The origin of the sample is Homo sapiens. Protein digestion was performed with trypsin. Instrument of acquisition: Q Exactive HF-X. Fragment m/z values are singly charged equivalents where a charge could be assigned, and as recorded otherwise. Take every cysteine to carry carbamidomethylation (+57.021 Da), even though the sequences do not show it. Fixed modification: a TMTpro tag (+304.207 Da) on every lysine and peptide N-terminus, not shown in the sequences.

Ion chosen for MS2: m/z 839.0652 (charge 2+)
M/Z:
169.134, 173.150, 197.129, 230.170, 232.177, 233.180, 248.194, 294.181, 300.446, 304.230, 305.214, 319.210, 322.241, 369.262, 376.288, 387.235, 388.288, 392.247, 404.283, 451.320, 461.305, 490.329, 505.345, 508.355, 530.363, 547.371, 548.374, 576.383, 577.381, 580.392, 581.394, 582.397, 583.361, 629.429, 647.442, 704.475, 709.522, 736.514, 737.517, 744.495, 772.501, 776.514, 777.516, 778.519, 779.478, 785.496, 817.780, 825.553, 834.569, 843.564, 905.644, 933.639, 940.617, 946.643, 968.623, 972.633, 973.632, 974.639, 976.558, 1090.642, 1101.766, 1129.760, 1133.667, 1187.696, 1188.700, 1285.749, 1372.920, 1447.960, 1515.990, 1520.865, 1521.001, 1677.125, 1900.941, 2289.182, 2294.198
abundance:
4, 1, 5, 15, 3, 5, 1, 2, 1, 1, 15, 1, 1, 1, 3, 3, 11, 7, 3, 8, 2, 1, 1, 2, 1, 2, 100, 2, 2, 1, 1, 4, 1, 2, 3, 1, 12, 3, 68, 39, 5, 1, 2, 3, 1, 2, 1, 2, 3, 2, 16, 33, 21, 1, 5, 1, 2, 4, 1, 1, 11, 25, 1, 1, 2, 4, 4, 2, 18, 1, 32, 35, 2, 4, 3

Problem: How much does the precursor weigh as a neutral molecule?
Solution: A neutral mass of 1676.116 Da follows from (m/z − 1.00728) × 2.

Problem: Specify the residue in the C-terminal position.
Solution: Lysine, i.e. K.

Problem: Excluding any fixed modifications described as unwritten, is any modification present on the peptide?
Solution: Negative.

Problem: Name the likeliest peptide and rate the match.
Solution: KPVPVPK
Estimated confidence: 0.99

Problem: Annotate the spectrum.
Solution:
- internal-PV-CO, 169.13
- internal-PV, 197.13
- internal-PVP, 294.18
- cleaved tag, 305.21
- y1, 451.32
- y2-H2O, 530.36
- y2, 548.37
- y3-H2O, 629.43
- y3, 647.44
- a1, 709.52
- b1, 737.52
- y4, 744.50
- b2, 834.57
- y5, 843.56
- a3, 905.64
- b3, 933.64
- y6, 940.62
- a5, 1101.77
- b5, 1129.76
- p, 1677.13

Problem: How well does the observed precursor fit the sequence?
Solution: Using the theoretical m/z of 839.0658, one obtains an error of -0.7 ppm.

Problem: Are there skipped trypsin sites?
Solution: Zero missed sites.